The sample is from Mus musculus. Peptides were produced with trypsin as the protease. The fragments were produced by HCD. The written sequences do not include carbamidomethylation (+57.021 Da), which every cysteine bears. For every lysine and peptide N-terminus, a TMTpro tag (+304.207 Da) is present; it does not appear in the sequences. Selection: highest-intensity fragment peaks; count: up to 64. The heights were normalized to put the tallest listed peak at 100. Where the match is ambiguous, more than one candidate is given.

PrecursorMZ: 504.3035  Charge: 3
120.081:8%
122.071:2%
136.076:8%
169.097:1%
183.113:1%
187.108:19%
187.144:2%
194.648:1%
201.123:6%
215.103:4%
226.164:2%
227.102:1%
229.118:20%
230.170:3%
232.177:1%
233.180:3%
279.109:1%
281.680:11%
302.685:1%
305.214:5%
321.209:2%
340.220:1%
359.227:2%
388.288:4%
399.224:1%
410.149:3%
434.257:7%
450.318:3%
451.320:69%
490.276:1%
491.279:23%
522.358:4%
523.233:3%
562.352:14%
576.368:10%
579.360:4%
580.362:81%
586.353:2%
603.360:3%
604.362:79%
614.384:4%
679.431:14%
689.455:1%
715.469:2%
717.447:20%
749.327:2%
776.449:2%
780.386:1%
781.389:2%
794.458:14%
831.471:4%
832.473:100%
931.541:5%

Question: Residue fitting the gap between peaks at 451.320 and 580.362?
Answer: Taking the difference yields 129.042, in agreement with glutamate (E), residue mass 129.043.

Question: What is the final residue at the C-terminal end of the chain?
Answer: Lysine, i.e. K.

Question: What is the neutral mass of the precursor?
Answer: 1509.889 Da [(m/z − 1.00728) × 3].

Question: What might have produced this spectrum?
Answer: EGLLDVEK
Reliability: 0.99

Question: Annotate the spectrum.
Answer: [(451.320, "y(1)"), (226.164, "y(1)^2+"), (580.362, "y(2)"), (679.431, "y(3)"), (340.220, "y(3)^2+"), (794.458, "y(4)"), (434.257, "b(1)"), (491.279, "b(2)"), (604.362, "b(3)"), (717.447, "b(4)"), (832.473, "b(5)"), (931.541, "b(6)"), (562.352, "y(2)-H2O"), (281.680, "y(2)-H2O^2+"), (776.449, "y(4)-H2O"), (586.353, "b(3)-H2O"), (576.368, "a(3)"), (689.455, "a(4)"), (187.108, "int(DV-CO)"), (201.123, "int(LD-CO)"), (215.103, "int(DV)"), (229.118, "int(LD)"), (399.224, "int(GLLD)"), (305.214, "cleaved tag")]

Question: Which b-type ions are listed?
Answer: b1, b2, b3, b4, b5 and b6.

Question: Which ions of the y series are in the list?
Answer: y1, y2, y3 and y4.